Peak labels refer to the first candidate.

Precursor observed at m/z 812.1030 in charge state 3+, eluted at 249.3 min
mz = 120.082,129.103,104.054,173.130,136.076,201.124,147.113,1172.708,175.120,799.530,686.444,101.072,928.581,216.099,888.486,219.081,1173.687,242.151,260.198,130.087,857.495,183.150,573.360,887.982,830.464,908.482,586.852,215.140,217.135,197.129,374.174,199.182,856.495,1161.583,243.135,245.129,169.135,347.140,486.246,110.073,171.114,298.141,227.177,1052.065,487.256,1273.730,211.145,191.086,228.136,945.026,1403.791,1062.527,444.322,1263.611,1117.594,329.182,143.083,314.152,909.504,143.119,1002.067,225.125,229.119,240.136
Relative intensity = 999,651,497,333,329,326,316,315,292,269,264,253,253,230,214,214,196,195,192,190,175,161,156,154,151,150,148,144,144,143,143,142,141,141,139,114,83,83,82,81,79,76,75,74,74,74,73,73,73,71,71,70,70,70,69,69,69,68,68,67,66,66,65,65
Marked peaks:
  120.082 F immonium
  129.103 y1-H2O
  104.054 M immonium
  173.130 a2
  201.124 b2
  147.113 y1
  1172.708 y10
  799.530 y7
  686.444 y6
  101.072 Q immonium
  928.581 y8
  216.099 SQ internal
  888.486 y15(2+) M+1
  219.081 SM internal
  242.151 QL internal
  260.198 y2
  130.087 y1-NH3
  573.360 y5
  887.982 y15(2+)
  830.464 y14(2+)
  586.852 y10(2+)
  215.140 EL-CO internal
  217.135 PF-CO internal
  374.174 PFE internal
  199.182 LI-CO internal
  243.135 EL internal
  245.129 PF internal
  347.140 MSQ internal
  227.177 LI internal
  1052.065 y18(2+)
  487.256 PFEL internal
  1273.730 y11
  191.086 SM-CO internal
  444.322 y4
  1117.594 y19(2+)
  329.182 SQL internal
  314.152 b3-H2O
  225.125 EL-H2O internal
  229.119 LN[Deamidated] internal
Candidate peptides:
1. LSMSQLN[Deamidated]EKETPFELIEALLK, 0.95
Modifications: deamidation on N7 | Calculated mass: 2433.2713 Da | Precursor error: +6.5 ppm | Backbone bonds with an ion: 13 of 20 | Taxon: Homo sapiens | Precursor neutral mass: 2433.287 Da | Order taken from the database: L1-S2, S4-L6, E8-E10, P12-F13, A18-L19

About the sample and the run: Species of origin: Homo sapiens. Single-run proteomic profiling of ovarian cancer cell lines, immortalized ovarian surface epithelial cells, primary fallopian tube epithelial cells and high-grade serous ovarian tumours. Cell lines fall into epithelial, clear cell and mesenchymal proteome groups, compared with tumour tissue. Conditions of this sample: material: cell line; strain: IOSE397. Proteolytic enzyme: trypsin. Ion dissociation was performed by HCD.